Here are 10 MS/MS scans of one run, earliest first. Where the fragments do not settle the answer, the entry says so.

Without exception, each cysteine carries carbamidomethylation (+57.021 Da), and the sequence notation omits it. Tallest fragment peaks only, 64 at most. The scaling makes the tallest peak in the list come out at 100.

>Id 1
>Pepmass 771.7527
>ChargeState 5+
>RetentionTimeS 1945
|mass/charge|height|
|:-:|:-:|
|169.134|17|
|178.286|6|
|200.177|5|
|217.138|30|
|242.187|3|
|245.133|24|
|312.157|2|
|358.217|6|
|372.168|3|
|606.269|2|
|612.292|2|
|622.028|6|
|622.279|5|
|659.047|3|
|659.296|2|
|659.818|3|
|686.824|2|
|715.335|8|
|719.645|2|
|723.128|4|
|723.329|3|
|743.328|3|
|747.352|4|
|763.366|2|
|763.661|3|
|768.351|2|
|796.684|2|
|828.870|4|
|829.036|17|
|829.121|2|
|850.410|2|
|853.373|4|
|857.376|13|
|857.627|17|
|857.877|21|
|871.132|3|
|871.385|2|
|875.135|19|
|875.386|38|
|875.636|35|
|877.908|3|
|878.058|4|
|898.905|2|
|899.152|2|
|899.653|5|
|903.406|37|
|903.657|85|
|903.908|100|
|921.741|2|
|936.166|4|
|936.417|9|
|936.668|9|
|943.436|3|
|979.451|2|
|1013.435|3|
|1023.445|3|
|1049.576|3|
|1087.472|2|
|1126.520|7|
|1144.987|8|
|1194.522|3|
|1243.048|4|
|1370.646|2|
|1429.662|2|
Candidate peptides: {"LMLAN[Deamidated]GQHEVEFPVDQCMNFHADNLSLHENGMR": "75%", "LMLANGQ[Deamidated]HEVEFPVDQCMNFHADNLSLHENGMR": "5%"}
Precursor neutral mass: 3853.727 Da
Peak assignments (best match): 606.269 y5, 743.328 y6 +H, 372.168 y6²⁺, 747.352 y13²⁺, 877.908 y15²⁺ +NF, 1023.445 y17²⁺ +CM, 1087.472 y18²⁺ +Q, 1144.987 y19²⁺ +D, 763.661 y19³⁺, 1194.522 y20²⁺ +V, 796.684 y20³⁺, 1243.048 y21²⁺ +P, 829.036 y21³⁺, 878.058 y22³⁺ +F, 245.133 b2 +LM, 358.217 b3 +L, 612.292 b11²⁺, 1370.646 b12 +F, 857.376 b22³⁺, 217.138 a2, 768.351 precursor-NH3⁵⁺, 312.157 internal PVD

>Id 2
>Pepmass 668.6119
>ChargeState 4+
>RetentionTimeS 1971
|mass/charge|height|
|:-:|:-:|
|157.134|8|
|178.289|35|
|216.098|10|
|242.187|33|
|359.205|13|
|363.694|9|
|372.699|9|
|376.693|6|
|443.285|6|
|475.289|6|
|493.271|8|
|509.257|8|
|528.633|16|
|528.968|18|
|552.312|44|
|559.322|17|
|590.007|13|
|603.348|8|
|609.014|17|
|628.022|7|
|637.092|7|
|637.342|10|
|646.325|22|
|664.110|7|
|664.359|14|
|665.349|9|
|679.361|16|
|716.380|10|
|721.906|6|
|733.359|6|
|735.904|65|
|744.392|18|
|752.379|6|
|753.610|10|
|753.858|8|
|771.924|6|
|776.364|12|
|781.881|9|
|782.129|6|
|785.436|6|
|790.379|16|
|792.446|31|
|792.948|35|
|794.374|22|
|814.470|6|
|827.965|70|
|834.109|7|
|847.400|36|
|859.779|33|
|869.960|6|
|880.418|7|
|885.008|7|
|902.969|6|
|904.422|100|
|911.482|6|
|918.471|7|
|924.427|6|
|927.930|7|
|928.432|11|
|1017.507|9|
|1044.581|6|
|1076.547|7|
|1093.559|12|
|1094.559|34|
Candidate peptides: unidentified
Precursor neutral mass: 2670.418 Da

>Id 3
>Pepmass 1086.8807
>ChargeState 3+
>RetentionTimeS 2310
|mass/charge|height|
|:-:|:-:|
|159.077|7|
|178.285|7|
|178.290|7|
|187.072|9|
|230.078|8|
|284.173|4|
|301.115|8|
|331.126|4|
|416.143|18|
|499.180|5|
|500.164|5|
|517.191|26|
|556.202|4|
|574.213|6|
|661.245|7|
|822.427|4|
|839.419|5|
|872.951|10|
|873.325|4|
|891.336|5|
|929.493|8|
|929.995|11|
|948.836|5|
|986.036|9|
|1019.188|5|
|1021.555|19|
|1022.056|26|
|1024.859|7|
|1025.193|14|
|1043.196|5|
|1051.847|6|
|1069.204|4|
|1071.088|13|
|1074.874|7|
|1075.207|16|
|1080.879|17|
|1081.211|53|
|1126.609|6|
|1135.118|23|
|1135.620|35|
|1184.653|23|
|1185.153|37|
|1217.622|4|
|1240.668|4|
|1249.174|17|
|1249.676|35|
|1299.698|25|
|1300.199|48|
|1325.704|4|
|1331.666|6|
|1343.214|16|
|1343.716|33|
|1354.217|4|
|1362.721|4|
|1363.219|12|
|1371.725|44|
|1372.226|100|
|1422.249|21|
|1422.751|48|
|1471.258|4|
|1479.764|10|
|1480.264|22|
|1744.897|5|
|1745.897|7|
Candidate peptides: {"DANDTGSTEVQVALLTAQINHLQGHFAE[Methyl]HK": "80%"}
Precursor neutral mass: 3257.620 Da
Peak assignments: 284.173 y2 +HK, 839.419 y7, 1217.622 y10 +HLQ, 1331.666 y11 +N, 822.427 y14²⁺ +AQI, 1744.897 y15 +T, 872.951 y15²⁺, 929.493 y16²⁺ +L, 986.036 y17²⁺ +L, 1021.555 y18²⁺ +A, 1071.088 y19²⁺ +V, 1135.118 y20²⁺ +Q, 1184.653 y21²⁺ +V, 1249.174 y22²⁺ +E, 1299.698 y23²⁺ +T, 1343.214 y24²⁺ +S, 1371.725 y25²⁺ +G, 1422.249 y26²⁺ +T, 1479.764 y27²⁺ +D, 1024.859 y28³⁺ +N, 187.072 b2 +DA, 301.115 b3 +N, 416.143 b4 +D, 517.191 b5 +T, 574.213 b6 +G, 661.245 b7 +S, 891.336 b9 +TE, 1126.609 y20-NH3²⁺, 1240.668 y22-NH3²⁺, 1362.721 y25-H2O²⁺, 1363.219 y25-NH3²⁺, 1471.258 y27-NH3²⁺, 499.180 b5-H2O, 500.164 b5-NH3, 556.202 b6-H2O, 873.325 b9-H2O, 159.077 a2, 1080.879 precursor-H2O³⁺, 1081.211 precursor-NH3³⁺, 230.078 internal ND, 331.126 internal NDT, 929.995 y16²⁺ M+1, 1022.056 y18²⁺ M+1, 1025.193 y28³⁺ M+1, 1135.620 y20²⁺ M+1, 1185.153 y21²⁺ M+1, 1249.676 y22²⁺ M+1, 1300.199 y23²⁺ M+1, 1343.716 y24²⁺ M+1, 1372.226 y25²⁺ M+1, 1422.751 y26²⁺ M+1, 1480.264 y27²⁺ M+1, 1745.897 y15 M+1

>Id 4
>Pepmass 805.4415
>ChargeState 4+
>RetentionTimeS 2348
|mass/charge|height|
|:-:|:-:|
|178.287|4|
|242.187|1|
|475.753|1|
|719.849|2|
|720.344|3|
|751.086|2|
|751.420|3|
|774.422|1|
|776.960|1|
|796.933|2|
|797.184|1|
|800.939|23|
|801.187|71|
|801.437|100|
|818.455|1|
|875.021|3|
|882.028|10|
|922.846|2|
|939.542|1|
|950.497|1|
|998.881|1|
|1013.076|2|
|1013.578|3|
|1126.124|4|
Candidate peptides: not identified
Precursor neutral mass: 3217.737 Da

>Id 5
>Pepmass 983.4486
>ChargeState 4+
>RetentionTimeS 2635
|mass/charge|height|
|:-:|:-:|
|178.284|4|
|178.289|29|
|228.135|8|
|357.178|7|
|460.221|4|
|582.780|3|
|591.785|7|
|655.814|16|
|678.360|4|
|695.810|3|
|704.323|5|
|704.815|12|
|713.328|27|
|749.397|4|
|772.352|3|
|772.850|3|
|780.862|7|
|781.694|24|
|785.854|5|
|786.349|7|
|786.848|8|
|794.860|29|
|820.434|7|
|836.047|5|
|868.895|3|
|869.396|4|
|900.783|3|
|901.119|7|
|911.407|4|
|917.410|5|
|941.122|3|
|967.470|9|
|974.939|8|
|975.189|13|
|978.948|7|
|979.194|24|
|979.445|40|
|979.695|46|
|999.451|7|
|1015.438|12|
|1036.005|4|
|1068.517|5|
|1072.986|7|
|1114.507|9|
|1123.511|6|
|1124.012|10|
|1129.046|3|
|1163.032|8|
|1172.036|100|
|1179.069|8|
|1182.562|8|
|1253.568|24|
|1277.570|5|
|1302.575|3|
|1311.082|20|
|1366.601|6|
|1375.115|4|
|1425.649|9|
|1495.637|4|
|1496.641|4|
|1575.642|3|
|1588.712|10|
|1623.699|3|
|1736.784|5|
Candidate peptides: {"INELAHAAM[Oxidation]TNQDYPTFNFLQW[Dioxidation]YVSEQHEEEK": "90%"}
Bonds covered: 20 of 31
Precursor neutral mass: 3929.765 Da
Order not shown by the fragments: I1-N2, L4-H6, N18-F19, S25-K32
Peak assignments: 1015.438 y8, 1114.507 y9 +V, 1277.570 y10 +Y, 1495.637 y11 +W[Dioxidation], 1623.699 y12 +Q, 1736.784 y13 +L, 868.895 y13²⁺, 999.451 y15²⁺ +NF, 1072.986 y16²⁺ +F, 1123.511 y17²⁺ +T, 1172.036 y18²⁺ +P, 781.694 y18³⁺, 1253.568 y19²⁺ +Y, 836.047 y19³⁺, 1311.082 y20²⁺ +D, 1375.115 y21²⁺ +Q, 228.135 b2 +IN, 357.178 b3 +E, 678.360 b6 +LAH, 749.397 b7 +A, 820.434 b8 +A, 967.470 b9 +M[Oxidation], 1068.517 b10 +T, 1182.562 b11 +N, 591.785 b11²⁺, 655.814 b12²⁺ +Q, 1425.649 b13 +D, 713.328 b13²⁺, 1588.712 b14 +Y, 794.860 b14²⁺, 1163.032 y18-H2O²⁺, 1302.575 y20-NH3²⁺, 1366.601 y21-NH3²⁺, 582.780 b11-H2O²⁺, 704.323 b13-H2O²⁺, 704.815 b13-NH3²⁺, 785.854 b14-H2O²⁺, 786.349 b14-NH3²⁺, 978.948 precursor-H2O⁴⁺, 979.194 precursor-NH3⁴⁺, 460.221 internal LQW[Dioxidation], 786.848 b14-NH3²⁺ M+1, 869.396 y13²⁺ M+1, 979.445 precursor-NH3⁴⁺ M+1, 979.695 precursor-NH3⁴⁺ M+2, 1124.012 y17²⁺ M+1, 1496.641 y11 M+1

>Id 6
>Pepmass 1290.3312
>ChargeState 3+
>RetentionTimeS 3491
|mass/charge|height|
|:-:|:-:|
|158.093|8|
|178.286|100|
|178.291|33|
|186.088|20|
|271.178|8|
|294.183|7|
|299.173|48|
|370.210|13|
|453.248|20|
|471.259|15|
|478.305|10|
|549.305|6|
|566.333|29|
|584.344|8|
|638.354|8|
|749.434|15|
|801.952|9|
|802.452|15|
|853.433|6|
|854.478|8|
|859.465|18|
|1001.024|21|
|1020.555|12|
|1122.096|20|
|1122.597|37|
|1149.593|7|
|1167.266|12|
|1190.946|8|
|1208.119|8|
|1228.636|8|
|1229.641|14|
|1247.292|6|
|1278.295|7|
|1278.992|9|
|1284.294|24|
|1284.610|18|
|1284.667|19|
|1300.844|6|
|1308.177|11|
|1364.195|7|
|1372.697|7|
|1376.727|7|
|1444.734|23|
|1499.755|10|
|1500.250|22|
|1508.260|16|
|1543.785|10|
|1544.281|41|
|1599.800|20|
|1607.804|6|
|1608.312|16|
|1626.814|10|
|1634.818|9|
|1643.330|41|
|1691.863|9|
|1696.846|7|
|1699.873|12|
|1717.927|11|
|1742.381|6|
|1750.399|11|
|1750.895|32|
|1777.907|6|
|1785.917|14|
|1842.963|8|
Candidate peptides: {"NALATIAQAQE[Methyl]ESLGDNKPADDLLNLEGVDRDLAFK": "80%", "NALATIAQAQEE[Methyl]SLGDNKPADDLLNLEGVDRDLAFK": "5%"}
Precursor neutral mass: 3867.972 Da
Peak assignments (best match): 294.183 y2 +FK, 478.305 y4 +LA, 749.434 y6 +RD, 1020.555 y9 +GVD, 1149.593 y10 +E, 1376.727 y12 +NL, 801.952 y14²⁺ +LL, 1717.927 y15 +D, 859.465 y15²⁺, 1001.024 y18²⁺ +PAD, 1122.096 y20²⁺ +NK, 1208.119 y22²⁺ +GD, 1308.177 y24²⁺ +SL, 1372.697 y25²⁺ +E, 1508.260 y27²⁺ +QE[Methyl], 1543.785 y28²⁺ +A, 1607.804 y29²⁺ +Q, 1643.330 y30²⁺ +A, 1699.873 y31²⁺ +I, 1750.399 y32²⁺ +T, 1785.917 y33²⁺ +A, 1190.946 y33³⁺, 1228.636 y34³⁺ +L, 186.088 b2 +NA, 299.173 b3 +L, 370.210 b4 +A, 471.259 b5 +T, 584.344 b6 +I, 854.478 b9 +AQA, 1626.814 b16, 1364.195 y25-NH3²⁺, 1499.755 y27-NH3²⁺, 1634.818 y30-NH3²⁺, 453.248 b5-H2O, 566.333 b6-H2O, 638.354 b7-NH3, 1444.734 b28-H2O²⁺, 158.093 a2, 271.178 a3, 1284.667 precursor-NH3³⁺, 802.452 y14²⁺ M+1, 1122.597 y20²⁺ M+1, 1500.250 y27-NH3²⁺ M+1, 1608.312 y29²⁺ M+1, 1750.895 y32²⁺ M+1

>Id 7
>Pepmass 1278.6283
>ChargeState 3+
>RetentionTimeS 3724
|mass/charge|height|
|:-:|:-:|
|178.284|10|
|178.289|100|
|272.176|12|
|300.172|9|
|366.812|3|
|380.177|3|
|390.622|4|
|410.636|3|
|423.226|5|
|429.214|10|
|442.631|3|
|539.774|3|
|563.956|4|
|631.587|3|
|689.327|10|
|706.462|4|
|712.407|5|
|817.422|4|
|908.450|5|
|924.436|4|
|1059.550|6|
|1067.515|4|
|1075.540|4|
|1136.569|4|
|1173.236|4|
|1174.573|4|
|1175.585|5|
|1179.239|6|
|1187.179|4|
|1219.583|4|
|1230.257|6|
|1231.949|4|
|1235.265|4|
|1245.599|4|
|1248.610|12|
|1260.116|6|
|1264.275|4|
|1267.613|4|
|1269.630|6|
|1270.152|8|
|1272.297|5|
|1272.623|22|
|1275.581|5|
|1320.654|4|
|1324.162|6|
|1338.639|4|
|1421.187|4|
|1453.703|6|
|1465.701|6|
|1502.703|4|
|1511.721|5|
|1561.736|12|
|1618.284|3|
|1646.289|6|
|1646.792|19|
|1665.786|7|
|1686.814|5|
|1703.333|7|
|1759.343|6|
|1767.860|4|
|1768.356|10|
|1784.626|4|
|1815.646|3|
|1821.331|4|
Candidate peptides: {"WLELGLTDEEKQN[Deamidated]QLEQLAEQYDELKHEFEK": "25%", "WLELGLTDEEKQNQLEQ[Deamidated]LAEQYDELKHEFEK": "15%", "WLELGLTDEEKQNQ[Deamidated]LEQLAEQYDELKHEFEK": "10%", "WLELGLTDEEKQ[Deamidated]NQLEQLAEQYDELKHEFEK": "10%"}
Precursor neutral mass: 3832.863 Da
Peak assignments (best match): 423.226 y3 +FEK, 689.327 y5 +HE, 817.422 y6 +K, 1059.550 y8 +EL, 1174.573 y9 +D, 1465.701 y11 +QY, 1665.786 y13 +AE, 1453.703 y23²⁺, 1561.736 y25²⁺ +TD, 1618.284 y26²⁺ +L, 1646.792 y27²⁺ +G, 1703.333 y28²⁺ +L, 1767.860 y29²⁺ +E, 300.172 b2 +WL, 429.214 b3 +E, 712.407 b6 +LGL, 1502.703 y24-NH3²⁺, 1759.343 y29-NH3²⁺, 272.176 a2, 1272.623 precursor-H2O³⁺, 1175.585 y9 M+1, 1768.356 y29²⁺ M+1

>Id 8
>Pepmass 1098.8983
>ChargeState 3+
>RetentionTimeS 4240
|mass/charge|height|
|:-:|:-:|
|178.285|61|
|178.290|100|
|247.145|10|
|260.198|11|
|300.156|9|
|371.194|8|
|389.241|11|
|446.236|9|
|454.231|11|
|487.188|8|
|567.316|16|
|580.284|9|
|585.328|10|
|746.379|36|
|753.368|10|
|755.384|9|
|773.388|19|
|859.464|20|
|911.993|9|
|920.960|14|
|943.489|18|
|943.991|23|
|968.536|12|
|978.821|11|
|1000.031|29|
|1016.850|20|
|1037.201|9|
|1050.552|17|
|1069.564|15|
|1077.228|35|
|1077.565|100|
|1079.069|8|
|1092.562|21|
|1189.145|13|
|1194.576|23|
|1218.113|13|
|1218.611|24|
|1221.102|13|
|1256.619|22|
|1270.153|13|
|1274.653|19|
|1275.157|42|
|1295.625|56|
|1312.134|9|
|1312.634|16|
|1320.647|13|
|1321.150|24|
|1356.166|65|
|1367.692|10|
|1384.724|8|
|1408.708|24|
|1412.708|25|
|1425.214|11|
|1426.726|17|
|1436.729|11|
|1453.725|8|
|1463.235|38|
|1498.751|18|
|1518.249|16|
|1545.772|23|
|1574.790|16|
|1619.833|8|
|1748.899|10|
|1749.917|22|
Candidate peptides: {"FVLSNGHGSM[Oxidation]LIYSLLHLTGYDLPMEELK with an M+1 precursor": "90%"}
Bonds covered: 13 of 28
Precursor neutral mass: 3293.673 Da (M+1 peak)
Order not shown by the fragments: F1-V2, S4-H7, G8-L11, I12-L16, Y21-D22, P24-E26, L28-K29
Peak assignments: 260.198 y2 +LK, 389.241 y3 +E, 746.379 y6 +PME, 859.464 y7 +L, 1194.576 y10 +GYD, 1295.625 y11 +T, 1408.708 y12 +L, 1545.772 y13 +H, 773.388 y13²⁺, 1270.153 y22²⁺, 978.821 y26³⁺, 247.145 b2 +FV, 755.384 b7, 580.284 b11²⁺, 1748.899 b16, 943.489 b17²⁺ +H, 1000.031 b18²⁺ +L, 1050.552 b19²⁺ +T, 1079.069 b20²⁺ +G, 1218.113 b22²⁺ +YD, 1274.653 b23²⁺ +L, 753.368 b14-NH3²⁺, 1077.228 precursor-CH4SO³⁺, 1092.562 precursor-H2O³⁺, 487.188 internal PMEE, 943.991 b17²⁺ M+1, 1077.565 precursor-CH4SO³⁺ M+1, 1218.611 b22²⁺ M+1, 1275.157 b23²⁺ M+1

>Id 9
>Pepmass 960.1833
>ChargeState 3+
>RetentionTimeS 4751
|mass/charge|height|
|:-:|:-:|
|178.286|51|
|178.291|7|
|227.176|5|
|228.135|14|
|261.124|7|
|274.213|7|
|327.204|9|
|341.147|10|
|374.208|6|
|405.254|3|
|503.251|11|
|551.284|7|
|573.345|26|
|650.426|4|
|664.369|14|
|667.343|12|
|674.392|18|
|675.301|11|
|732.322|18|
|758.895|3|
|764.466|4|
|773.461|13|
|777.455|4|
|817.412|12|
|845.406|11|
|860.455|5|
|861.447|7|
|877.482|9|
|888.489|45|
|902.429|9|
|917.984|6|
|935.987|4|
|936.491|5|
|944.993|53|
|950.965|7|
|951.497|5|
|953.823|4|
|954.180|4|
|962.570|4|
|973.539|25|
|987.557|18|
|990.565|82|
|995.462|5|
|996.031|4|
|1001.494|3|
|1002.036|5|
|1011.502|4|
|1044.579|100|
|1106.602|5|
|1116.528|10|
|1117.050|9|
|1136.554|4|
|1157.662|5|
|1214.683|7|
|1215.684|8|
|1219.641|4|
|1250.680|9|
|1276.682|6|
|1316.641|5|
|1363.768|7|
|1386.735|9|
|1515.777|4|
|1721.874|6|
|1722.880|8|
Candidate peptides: no reliable match
Precursor neutral mass: 2877.528 Da

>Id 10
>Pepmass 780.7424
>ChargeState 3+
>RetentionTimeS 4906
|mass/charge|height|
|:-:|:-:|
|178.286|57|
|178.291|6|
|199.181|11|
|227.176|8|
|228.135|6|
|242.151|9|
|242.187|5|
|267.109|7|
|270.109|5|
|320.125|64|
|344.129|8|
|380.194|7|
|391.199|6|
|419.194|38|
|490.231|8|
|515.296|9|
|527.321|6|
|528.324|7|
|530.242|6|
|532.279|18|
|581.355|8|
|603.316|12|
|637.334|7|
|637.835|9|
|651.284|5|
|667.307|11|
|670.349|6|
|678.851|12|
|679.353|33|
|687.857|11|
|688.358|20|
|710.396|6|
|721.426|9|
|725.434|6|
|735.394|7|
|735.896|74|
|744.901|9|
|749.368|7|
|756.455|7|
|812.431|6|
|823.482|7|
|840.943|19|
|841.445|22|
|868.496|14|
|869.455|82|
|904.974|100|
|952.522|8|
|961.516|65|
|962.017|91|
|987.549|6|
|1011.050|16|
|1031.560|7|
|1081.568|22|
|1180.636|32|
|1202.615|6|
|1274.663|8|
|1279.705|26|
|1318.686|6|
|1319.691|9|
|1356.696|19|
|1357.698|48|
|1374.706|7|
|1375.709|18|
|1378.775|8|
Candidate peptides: {"DGFVIAGGGGMVVVEELEHALAR[Methyl]": "45%", "DGFVIAGGGGMVVVEELE[Methyl]HALAR": "40%"}
Precursor neutral mass: 2339.205 Da
Peak assignments (best match): 581.355 y5, 710.396 y6 +E, 823.482 y7 +L, 952.522 y8 +E, 1081.568 y9 +E, 1180.636 y10 +V, 1279.705 y11 +V, 1378.775 y12 +V, 812.431 y15²⁺ +GGM, 840.943 y16²⁺ +G, 869.455 y17²⁺ +G, 904.974 y18²⁺ +A, 961.516 y19²⁺ +I, 1011.050 y20²⁺ +V, 320.125 b3 +DGF, 419.194 b4 +V, 532.279 b5 +I, 603.316 b6 +A, 391.199 a4, 242.151 internal IAG, 267.109 internal EH, 380.194 internal LEH, 841.445 y16²⁺ M+1, 962.017 y19²⁺ M+1

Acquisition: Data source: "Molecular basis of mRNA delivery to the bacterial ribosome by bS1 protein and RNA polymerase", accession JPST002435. Species of origin: Escherichia coli. The study examines how the 30S ribosomal subunit is recruited to mRNAs by ribosomal protein bS1 and RNA polymerase, combining cryo-EM, single-molecule fluorescence and whole-cell cross-linking mass spectrometry. These runs are peptide size-exclusion fractions of one cross-linked E. coli sample enriched by RNA polymerase (RpoB) pull-down, each injected once or twice. Sample conditions: fraction: peptide SEC fraction 6. For digestion, trypsin was used. Note that the data were acquired on Orbitrap Fusion Lumos with HCD fragmentation.